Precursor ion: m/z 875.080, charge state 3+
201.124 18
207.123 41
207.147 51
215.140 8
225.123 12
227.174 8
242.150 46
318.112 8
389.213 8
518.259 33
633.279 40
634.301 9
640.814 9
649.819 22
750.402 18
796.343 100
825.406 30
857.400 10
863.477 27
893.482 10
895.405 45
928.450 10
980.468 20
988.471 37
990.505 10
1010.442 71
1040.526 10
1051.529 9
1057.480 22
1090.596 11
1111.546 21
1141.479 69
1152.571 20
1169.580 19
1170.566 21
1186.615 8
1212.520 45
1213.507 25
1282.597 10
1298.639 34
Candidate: LQSLSNHLFEELAMDVYDEVDR
Reliability: 0.99
Also possible: nothing close
Mods: none
Chemical formula: C114H175N29O40S
Intensity explained: 59%
Protein's organism: Homo sapiens
Precursor neutral mass: 2622.218 Da
Order not fixed by the main ion series: L1-Q2, S3-L8, F9-E10, V20-R22
What each peak is:
201.124  int SL
225.123  b2-NH3+
242.150  b2+
318.112  int AMD
389.213  y3+
518.259  y4+
633.279  y5+
640.814  b11-H2O++
649.819  b11++
796.343  y6+
893.482  b8+
895.405  y7+
1010.442  y8+
1141.479  y9+
1152.571  b10-NH3+
1169.580  b10+
1212.520  y10+
1298.639  b11+

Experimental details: Derived from Homo sapiens. Experimental condition: strain: OVISE; material: cultured cells; genotype: ARID1A mutant with tet-inducible wild-type ARID1A; treatment: doxycycline (ARID1A induction); dose: 1 µg/ml; time: 96 h; medium: RPMI 1640 with 10% fetal calf serum. Protease for the digest: trypsin. Fragmentation mode: HCD.